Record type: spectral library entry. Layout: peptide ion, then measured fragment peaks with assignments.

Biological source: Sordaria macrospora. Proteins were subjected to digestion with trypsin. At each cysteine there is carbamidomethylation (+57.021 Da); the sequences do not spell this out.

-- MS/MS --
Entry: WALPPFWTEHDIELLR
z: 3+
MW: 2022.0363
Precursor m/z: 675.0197
1555.769=21 [y(12)]
1458.705=8
1311.686=10
1125.582=25 [y(9)]
1024.524=7
895.485=13
890.459=8
833.444=4
826.924=100 [y(13)++]
817.917=5 [y(13)-H2O++]
778.398=38 [y(12)++]
758.434=14 [y(6)]
643.412=17 [y(5)]
626.782=4
551.618=10 [y(13)+++]
544.346=4
530.329=3 [y(4)]
516.350=3
505.719=4
445.281=3
431.264=20
431.206=3 [int PFW]
403.272=5
401.287=3 [y(3)]
397.278=3
393.248=7
371.208=3 [b(3)]
360.229=5
332.197=6
317.176=26
301.786=4
296.197=10
288.203=4 [y(2)]
283.143=2
265.348=4
258.124=59 [b(2)]
245.127=6 [int PF]
241.097=9
230.129=26 [a(2)]
217.133=4 [int PF-CO]
213.160=8
211.145=3 [int LP]
198.126=4
196.172=3
187.087=3
185.165=4
185.128=2 [int AL]
183.149=5 [int LP-CO]
181.800=2
175.118=8 [y(1)]
170.060=11
169.133=4
158.095=4 [y(1)-NH3]
Estimated probability: 0.99

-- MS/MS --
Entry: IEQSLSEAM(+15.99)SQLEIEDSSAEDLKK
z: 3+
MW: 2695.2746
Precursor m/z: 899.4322
2308.086=8 [y(21)-H2O]
2239.066=28 [y(20)]
2125.977=100 [y(19)]
2061.976=29 [y(19)-CH4SO]
2038.937=22 [y(18)]
2020.931=10 [y(18)-H2O]
1909.899=40 [y(17)]
1838.862=22 [y(16)]
1692.825=13
1691.842=10 [y(15)]
1605.814=7
1476.744=48 [y(13)]
1365.651=6
1363.656=61 [y(12)]
1345.654=12 [y(12)-H2O]
1234.614=66 [y(11)]
1228.093=8
1219.557=12
1219.073=6 [y(22)-NH3++]
1217.656=7
1215.670=24
1214.671=8
1202.529=10 [b(11)-H2O]
1164.045=23
1163.567=8
1132.066=9
1121.528=92 [y(10)]
1103.531=14 [y(10)-H2O]
1074.475=7 [b(10)-H2O]
1054.989=6 [y(19)-NH3++]
1005.454=7 [b(9)]
992.492=45 [y(9)]
923.961=6
892.377=7
877.460=40 [y(8)]
846.924=11
813.057=6
790.432=18 [y(7)]
763.329=9
745.318=9
703.402=11 [y(6)]
676.295=6
632.361=10 [y(5)]
571.307=8 [b(5)]
553.301=7 [b(5)-H2O]
503.317=11 [y(4)]
458.225=17 [b(4)]
440.213=20 [b(4)-H2O]
435.153=9 [int SEAM(+15.99)]
422.204=6
388.291=13 [y(3)]
371.192=20 [b(3)]
327.130=12
311.167=6
288.121=8 [int SEA]
275.207=9 [y(2)]
258.108=9 [int EQ]
243.133=46 [b(2)]
240.098=8 [int EQ-H2O]
216.098=13 [int QS]
215.139=43 [a(2)]
201.123=7 [int SL]
199.071=7
198.087=9 [int QS-H2O]
Estimated probability: 0.99

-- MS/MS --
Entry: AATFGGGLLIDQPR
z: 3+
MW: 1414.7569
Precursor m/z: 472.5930
1026.573=12
1025.579=4 [y(10)]
831.489=21
770.422=6 [b(9)-H2O]
744.428=4
741.425=25 [y(6)]
731.431=15
718.424=59
686.337=5
668.322=5
657.334=21 [b(8)-H2O]
631.335=4
628.341=95 [y(5)]
618.346=58
615.301=5
605.338=25
544.253=11 [b(7)-H2O]
515.258=100 [y(4)]
503.319=19
500.274=4
449.238=10
442.275=12
400.230=46 [y(3)]
390.233=27
383.202=11 [y(3)-NH3]
382.218=4 [y(3)-H2O]
373.135=4
369.224=10
344.199=4
329.192=4
319.197=11
308.161=13
300.156=13
288.120=6
277.119=28
272.172=22 [y(2)]
255.145=13 [y(2)-NH3]
249.123=39 [int TF]
248.160=18
244.130=7 [b(3)]
231.113=8 [int TF-H2O]
230.149=4
229.118=16 [int ID]
227.175=20 [int LL]
226.118=7 [b(3)-H2O]
221.129=13 [int TF-CO]
215.139=9
201.123=17 [int ID-CO]
199.180=38 [int LL-CO]
197.129=10
196.807=5
187.144=7
187.108=4
185.128=6
175.119=17 [y(1)]
173.092=5 [int AT]
157.133=7
147.113=10
143.081=13 [b(2)]
136.076=8
130.065=6
129.102=12
120.081=39 [Imm-F]
115.087=16 [a(2)]
Estimated probability: 0.99

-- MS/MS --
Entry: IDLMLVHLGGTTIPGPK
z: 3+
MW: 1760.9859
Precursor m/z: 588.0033
1289.755=2 [y(13)]
1251.647=4
1233.647=5 [b(12)-H2O]
1223.695=2
1176.656=9 [y(12)]
1118.625=3
1077.603=46 [y(11)]
1005.543=5
940.545=57 [y(10)]
892.489=2
879.475=2
827.462=86 [y(9)]
824.955=11 [y(16)++]
822.448=7 [b(7)]
809.444=2 [y(9)-H2O]
794.462=2 [a(7)]
779.434=2
770.438=11 [y(8)]
767.448=8 [y(15)++]
761.432=2
713.416=1 [y(7)]
711.396=4
710.905=5 [y(14)++]
709.372=9
707.424=7
680.373=12
662.362=6
652.377=2
645.376=2 [y(13)++]
612.372=4 [y(6)]
594.344=15
572.310=5
566.344=6
539.305=22 [y(11)++]
530.305=2 [y(11)-H2O++]
511.325=3 [y(5)]
481.261=5 [int MLVH]
473.241=13 [b(4)]
463.306=2 [int LVHL]
398.239=100 [y(4)]
380.228=2 [y(4)-H2O]
379.234=4
360.159=20 [int DLM]
358.216=10 [int LML]
350.219=15 [int LVH]
342.201=10 [b(3)]
315.137=3
301.785=2
301.188=6 [y(3)]
296.197=2
251.150=13 [int HL]
245.132=16 [int LM]
244.165=14 [y(2)]
237.134=9 [int VH]
229.119=46 [b(2)]
226.155=4 [y(2)-H2O]
223.155=7 [int HL-CO]
217.137=9 [int LM-CO]
209.139=2 [int VH-CO]
201.123=32 [a(2)]
183.113=16
169.133=6
157.134=2
129.102=2 [y(1)-H2O]
Estimated probability: 0.99

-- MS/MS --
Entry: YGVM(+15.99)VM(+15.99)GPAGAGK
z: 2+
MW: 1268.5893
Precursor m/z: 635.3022
1106.532=5 [y(12)]
1042.529=13 [y(12)-CH4SO]
1002.468=4 [b(11)-CH4SO]
950.445=42 [y(10)]
938.465=5
903.411=6
886.440=61 [y(10)-CH4SO]
822.448=21
813.384=4
803.409=90 [y(9)]
747.313=3
739.409=50 [y(9)-CH4SO]
704.339=91 [y(8)]
686.328=4
649.301=3 [b(6)-CH4SO]
640.341=51 [y(8)-CH4SO]
603.300=23 [precursor-CH4SO++]
594.301=6
571.304=14
566.264=7 [b(5)]
562.299=4
557.305=100 [y(7)]
538.269=14 [a(5)]
525.258=6 [y(11)++]
521.768=3
521.238=7
502.262=7
501.214=4
500.282=34 [y(6)]
493.261=13 [y(11)-CH4SO++]
475.727=25 [y(10)++]
474.269=4
467.197=39 [b(4)]
461.264=4
443.723=18 [y(10)-CH4SO++]
437.215=6
411.730=3
403.200=17 [b(4)-CH4SO]
394.143=4 [int M(+15.99)VM(+15.99)]
354.177=3 [int PAGAG]
332.193=33 [y(4)]
332.127=4
330.148=5
320.160=51 [b(3)]
304.133=28 [int GVM(+15.99)]
275.170=17 [y(3)]
275.140=4
247.111=32 [int VM(+15.99)]
230.084=5
221.092=64 [b(2)]
219.115=18 [int VM(+15.99)-CO]
204.134=44 [y(2)]
197.196=7
193.097=7 [a(2)]
186.123=6 [y(2)-H2O]
183.113=5
166.086=12
157.096=3 [int GV]
155.118=6
147.113=14 [y(1)]
136.076=47 [Imm-Y]
130.086=4 [y(1)-NH3]
129.102=28 [y(1)-H2O]
126.477=4
Estimated probability: 0.99

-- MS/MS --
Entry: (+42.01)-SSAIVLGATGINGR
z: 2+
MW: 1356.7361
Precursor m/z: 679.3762
1070.639=8 [y(11)]
1032.307=1
957.548=49 [y(10)]
940.514=1 [y(10)-NH3]
939.535=3 [y(10)-H2O]
858.481=56 [y(9)]
840.462=5 [y(9)-H2O]
745.397=100 [y(8)]
728.367=4 [y(8)-NH3]
727.384=6 [y(8)-H2O]
688.376=16 [y(7)]
670.374=6 [b(7)]
617.340=17 [y(6)]
613.355=5 [b(6)]
516.290=20 [y(5)]
500.272=35 [b(5)]
459.265=4 [y(4)]
401.203=75 [b(4)]
383.195=1 [b(4)-H2O]
373.206=4 [a(4)]
346.184=7 [y(3)]
329.155=1 [y(3)-NH3]
301.840=1
288.119=67 [b(3)]
270.108=26 [b(3)-H2O]
260.124=4 [a(3)]
252.098=1
242.113=5
232.141=2 [y(2)]
217.082=1 [b(2)]
213.159=1 [int IV]
199.071=5 [b(2)-H2O]
196.517=2
185.166=1 [int IV-CO]
181.061=4
175.119=3 [y(1)]
126.440=1
Estimated probability: 0.99